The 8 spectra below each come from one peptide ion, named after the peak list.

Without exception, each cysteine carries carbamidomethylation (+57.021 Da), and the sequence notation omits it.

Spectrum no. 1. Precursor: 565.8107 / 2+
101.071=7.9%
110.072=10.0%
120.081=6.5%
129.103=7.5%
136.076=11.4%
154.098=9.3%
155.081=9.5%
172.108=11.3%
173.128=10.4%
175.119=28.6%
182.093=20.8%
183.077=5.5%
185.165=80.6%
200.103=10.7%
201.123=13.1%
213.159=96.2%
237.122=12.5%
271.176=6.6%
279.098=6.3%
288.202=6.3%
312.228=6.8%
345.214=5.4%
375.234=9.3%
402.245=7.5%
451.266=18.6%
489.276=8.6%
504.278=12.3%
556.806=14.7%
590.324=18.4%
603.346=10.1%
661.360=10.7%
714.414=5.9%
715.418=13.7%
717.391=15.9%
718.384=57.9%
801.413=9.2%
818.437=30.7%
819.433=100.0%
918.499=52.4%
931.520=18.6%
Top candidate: QAITNVESIR
P(correct): 0.99
Lower-ranked matches: none in contention
Calculated mass: 1129.6091 Da
Precursor mass error: -2.0 ppm
Share of listed intensity explained: 27%
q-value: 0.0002
Fragment ions:
101.07: a1
172.11: a2
175.12: y1
182.09: b2-H2O
183.08: b2-NH3
200.10: b2
271.18: y2-NH3
288.20: y2
375.23: y3
504.28: y4
556.81: precursor-H2O++
603.35: y5
717.39: y6
801.41: y7-NH3
818.44: y7
931.52: y8

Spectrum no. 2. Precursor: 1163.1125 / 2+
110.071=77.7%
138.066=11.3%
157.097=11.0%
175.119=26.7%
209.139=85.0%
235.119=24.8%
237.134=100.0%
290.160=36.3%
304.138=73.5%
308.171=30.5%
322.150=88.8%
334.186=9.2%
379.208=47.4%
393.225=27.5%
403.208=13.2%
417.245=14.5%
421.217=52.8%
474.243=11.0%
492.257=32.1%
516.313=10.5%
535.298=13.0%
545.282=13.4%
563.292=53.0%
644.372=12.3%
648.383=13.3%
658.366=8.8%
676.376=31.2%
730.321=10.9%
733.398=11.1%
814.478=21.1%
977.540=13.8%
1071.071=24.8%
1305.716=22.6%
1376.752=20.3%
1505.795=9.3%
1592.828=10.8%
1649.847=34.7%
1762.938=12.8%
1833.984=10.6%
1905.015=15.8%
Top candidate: SPHVAALGSEAGGTLYGLQVLER
P(correct): 0.99
Lower-ranked matches: none in contention
Calculated mass: 2324.2125 Da
Precursor mass error: -0.9 ppm
Share of listed intensity explained: 95%
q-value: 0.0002
Fragment ions:
110.07: imm H
157.10: a2
175.12: y1
209.14: int. HV-CO
235.12: int. PH
237.13: int. HV
304.14: b3-H2O
308.17: int. HVA
322.15: b3
334.19: int. PHV
379.21: int. HVAA
393.23: a4
403.21: b4-H2O
417.25: y3
421.22: b4
474.24: b5-H2O
492.26: b5
516.31: y4
535.30: a6
545.28: b6-H2O
563.29: b6
644.37: y5
648.38: a7
658.37: b7-H2O
676.38: b7
733.40: b8
814.48: y7
977.54: y8
1071.07: y21++
1305.72: y12
1376.75: y13
1505.80: y14
1592.83: y15
1649.85: y16
1762.94: y17
1833.98: y18
1905.02: y19

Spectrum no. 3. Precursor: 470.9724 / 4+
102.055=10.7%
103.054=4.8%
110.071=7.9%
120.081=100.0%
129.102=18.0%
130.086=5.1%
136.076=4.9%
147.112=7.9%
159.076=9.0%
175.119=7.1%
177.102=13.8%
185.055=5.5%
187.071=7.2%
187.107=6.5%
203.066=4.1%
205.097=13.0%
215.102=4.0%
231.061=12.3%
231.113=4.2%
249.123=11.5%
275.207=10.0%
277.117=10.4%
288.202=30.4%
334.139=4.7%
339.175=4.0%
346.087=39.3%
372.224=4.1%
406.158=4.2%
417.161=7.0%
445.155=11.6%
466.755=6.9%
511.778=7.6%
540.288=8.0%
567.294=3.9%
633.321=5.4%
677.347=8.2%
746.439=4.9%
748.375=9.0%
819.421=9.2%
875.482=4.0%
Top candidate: DDDVVDAEFEEVKDKK
P(correct): 0.99
Lower-ranked matches: none in contention
Calculated mass: 1879.8687 Da
Precursor mass error: -4.4 ppm
Share of listed intensity explained: 67%
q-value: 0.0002
Fragment ions:
102.06: imm E
120.08: imm F
129.10: y1-H2O
130.09: y1-NH3
147.11: y1
159.08: int. DA-CO
187.07: int. DA
187.11: y3-NH3++
203.07: a2
215.10: int. DV
231.06: b2
249.12: int. EF-CO
275.21: y2
277.12: int. EF
346.09: b3
372.22: y3-H2O
406.16: int. EFE
417.16: a4
445.16: b4
511.78: y8++
567.29: y9-H2O++
746.44: y6
875.48: y7

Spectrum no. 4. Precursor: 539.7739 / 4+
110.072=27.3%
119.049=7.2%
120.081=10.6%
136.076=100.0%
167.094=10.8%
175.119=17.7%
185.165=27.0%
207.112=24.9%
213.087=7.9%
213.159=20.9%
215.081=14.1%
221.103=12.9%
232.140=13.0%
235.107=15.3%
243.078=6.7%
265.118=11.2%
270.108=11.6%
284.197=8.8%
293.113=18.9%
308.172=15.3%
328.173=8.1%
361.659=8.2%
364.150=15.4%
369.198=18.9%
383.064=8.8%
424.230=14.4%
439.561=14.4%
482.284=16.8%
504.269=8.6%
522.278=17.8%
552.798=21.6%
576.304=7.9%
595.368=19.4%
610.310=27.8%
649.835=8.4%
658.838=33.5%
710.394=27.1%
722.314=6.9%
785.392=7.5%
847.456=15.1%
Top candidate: ILSYEFANNGSLHDILHGR
P(correct): 0.90
Lower-ranked matches: none in contention
Calculated mass: 2155.0811 Da
Precursor mass error: -6.7 ppm
Share of listed intensity explained: 50%
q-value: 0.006
Fragment ions:
110.07: imm H
120.08: imm F
136.08: imm Y
175.12: y1
232.14: y2
265.12: int. YE-CO
293.11: int. YE
308.17: int. LHG
369.20: y3
424.23: y7++
482.28: y4
552.80: y10++
595.37: y5
710.39: y6
847.46: y7

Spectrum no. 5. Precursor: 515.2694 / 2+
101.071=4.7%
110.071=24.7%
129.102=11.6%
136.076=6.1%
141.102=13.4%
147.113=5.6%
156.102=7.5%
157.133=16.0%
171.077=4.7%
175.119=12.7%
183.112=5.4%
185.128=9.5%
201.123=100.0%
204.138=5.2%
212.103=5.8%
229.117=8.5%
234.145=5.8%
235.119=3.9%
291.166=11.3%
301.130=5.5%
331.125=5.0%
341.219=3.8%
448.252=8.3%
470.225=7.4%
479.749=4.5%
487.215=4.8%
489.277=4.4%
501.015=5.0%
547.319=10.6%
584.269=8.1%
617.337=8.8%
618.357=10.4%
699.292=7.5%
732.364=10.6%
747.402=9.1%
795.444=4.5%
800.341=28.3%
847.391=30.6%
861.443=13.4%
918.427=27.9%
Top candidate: APNEAVSSVR
P(correct): 0.99
Lower-ranked matches: none in contention
Calculated mass: 1028.5251 Da
Precursor mass error: -0.8 ppm
Share of listed intensity explained: 17%
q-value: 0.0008
Fragment ions:
141.10: a2
175.12: y1
448.25: y4
479.75: y9++
547.32: y5
618.36: y6
747.40: y7
861.44: y8

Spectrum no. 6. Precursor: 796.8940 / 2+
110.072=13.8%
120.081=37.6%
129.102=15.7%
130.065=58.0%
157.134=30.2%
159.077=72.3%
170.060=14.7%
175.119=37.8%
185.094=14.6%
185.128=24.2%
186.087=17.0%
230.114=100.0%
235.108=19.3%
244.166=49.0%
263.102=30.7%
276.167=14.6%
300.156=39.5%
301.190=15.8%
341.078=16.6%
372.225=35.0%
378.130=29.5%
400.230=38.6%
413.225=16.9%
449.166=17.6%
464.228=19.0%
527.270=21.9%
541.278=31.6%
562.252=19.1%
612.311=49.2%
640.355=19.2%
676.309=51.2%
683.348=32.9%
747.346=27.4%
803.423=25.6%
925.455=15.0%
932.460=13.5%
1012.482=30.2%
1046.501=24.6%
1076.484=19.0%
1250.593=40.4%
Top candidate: TGAIGFNEYLNHTR
P(correct): 0.99
Lower-ranked matches: none in contention
Calculated mass: 1591.7743 Da
Precursor mass error: -0.5 ppm
Share of listed intensity explained: 37%
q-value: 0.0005
Fragment ions:
110.07: imm H
120.08: imm F
159.08: b2
175.12: y1
230.11: b3
276.17: y2
413.23: y3
527.27: y4
640.36: y5
803.42: y6
932.46: y7
1046.50: y8
1250.59: y10

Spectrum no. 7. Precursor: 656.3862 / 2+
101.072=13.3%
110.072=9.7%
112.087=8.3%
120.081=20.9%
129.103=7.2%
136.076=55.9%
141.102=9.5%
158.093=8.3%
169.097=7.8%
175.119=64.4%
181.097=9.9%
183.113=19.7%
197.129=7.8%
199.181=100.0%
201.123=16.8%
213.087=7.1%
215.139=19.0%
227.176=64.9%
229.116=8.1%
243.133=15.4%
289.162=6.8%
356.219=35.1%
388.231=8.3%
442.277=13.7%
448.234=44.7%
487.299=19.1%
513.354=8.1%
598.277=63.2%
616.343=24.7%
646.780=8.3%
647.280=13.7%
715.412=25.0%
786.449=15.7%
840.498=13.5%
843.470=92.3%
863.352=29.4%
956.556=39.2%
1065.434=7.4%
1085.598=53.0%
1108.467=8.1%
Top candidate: IIEIGAVEVVNR
P(correct): 0.99
Lower-ranked matches: none in contention
Calculated mass: 1310.7558 Da
Precursor mass error: +1.6 ppm
Share of listed intensity explained: 60%
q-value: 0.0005
Fragment ions:
112.09: imm R-NH3
158.09: y1-NH3
175.12: y1
199.18: a2
215.14: int. IE-CO
227.18: b2
243.13: int. IE
289.16: y2
356.22: b3
388.23: y3
487.30: y4
616.34: y5
715.41: y6
786.45: y7
843.47: y8
956.56: y9
1085.60: y10

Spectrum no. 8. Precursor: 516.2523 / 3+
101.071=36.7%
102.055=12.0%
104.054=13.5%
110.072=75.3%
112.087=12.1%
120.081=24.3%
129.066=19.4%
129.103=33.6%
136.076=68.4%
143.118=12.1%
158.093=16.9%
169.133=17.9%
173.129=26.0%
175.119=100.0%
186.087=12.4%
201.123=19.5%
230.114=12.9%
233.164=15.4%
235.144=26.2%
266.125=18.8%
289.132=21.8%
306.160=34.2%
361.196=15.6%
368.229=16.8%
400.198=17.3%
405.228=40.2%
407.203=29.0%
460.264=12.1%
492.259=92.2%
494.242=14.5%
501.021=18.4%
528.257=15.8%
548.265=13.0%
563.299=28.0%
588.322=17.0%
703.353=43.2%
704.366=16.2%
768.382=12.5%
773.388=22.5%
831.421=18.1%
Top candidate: YVHQLDNNASVMR
P(correct): 0.99
Lower-ranked matches: none in contention
Calculated mass: 1545.7358 Da
Precursor mass error: -0.5 ppm
Share of listed intensity explained: 59%
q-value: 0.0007
Fragment ions:
101.07: imm Q
104.05: imm M
110.07: imm H
112.09: imm R-NH3
136.08: imm Y
158.09: y1-NH3
175.12: y1
186.09: int. NA
235.14: a2
266.13: int. HQ
289.13: y2-NH3
306.16: y2
400.20: b3
405.23: y3
492.26: y4
528.26: b4
563.30: y5

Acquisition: Enzyme: trypsin. The instrument was Q Exactive HF, and the fragmentation method was HCD.